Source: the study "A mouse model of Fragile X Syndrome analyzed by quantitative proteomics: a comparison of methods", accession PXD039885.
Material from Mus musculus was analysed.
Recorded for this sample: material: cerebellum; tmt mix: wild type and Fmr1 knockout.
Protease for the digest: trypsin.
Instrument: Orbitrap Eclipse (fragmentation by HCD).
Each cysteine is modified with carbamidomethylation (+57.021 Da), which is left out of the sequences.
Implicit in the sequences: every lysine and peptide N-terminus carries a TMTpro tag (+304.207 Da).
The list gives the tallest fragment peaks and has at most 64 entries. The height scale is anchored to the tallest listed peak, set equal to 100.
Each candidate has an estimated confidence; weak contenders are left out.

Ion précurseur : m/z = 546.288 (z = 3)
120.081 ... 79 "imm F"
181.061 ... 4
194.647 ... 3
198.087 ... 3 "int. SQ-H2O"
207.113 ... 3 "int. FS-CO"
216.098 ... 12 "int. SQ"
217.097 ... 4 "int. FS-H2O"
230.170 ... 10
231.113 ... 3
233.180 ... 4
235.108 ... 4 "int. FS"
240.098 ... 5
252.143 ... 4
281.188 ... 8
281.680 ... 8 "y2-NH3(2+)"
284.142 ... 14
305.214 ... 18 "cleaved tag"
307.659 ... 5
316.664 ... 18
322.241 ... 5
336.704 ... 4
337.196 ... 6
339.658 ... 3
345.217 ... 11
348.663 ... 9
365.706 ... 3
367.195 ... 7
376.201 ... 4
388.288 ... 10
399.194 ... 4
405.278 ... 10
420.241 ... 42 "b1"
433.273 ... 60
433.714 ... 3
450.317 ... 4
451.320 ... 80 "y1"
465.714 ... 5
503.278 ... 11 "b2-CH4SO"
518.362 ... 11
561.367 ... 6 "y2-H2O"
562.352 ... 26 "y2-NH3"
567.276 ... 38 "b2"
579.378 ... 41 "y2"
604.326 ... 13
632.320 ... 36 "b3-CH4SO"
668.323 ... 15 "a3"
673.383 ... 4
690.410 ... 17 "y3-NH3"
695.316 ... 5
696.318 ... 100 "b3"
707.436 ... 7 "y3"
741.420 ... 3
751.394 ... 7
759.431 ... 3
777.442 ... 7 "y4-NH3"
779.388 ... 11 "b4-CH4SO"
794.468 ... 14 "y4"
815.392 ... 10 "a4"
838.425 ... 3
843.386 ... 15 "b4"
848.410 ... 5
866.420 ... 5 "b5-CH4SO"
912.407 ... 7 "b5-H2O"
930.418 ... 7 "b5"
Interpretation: DM[Oxidation]EFSQQK, probability 0.99
Modified residues: oxidation on M2
Formula: C58[13C]14H115N13[15N]4O23S
Explained intensity: 69%
Protein: SURP and G-patch domain-containing protein 2 (Sugp2, Q8CH09)
Location: 986-993
Organism: Mus musculus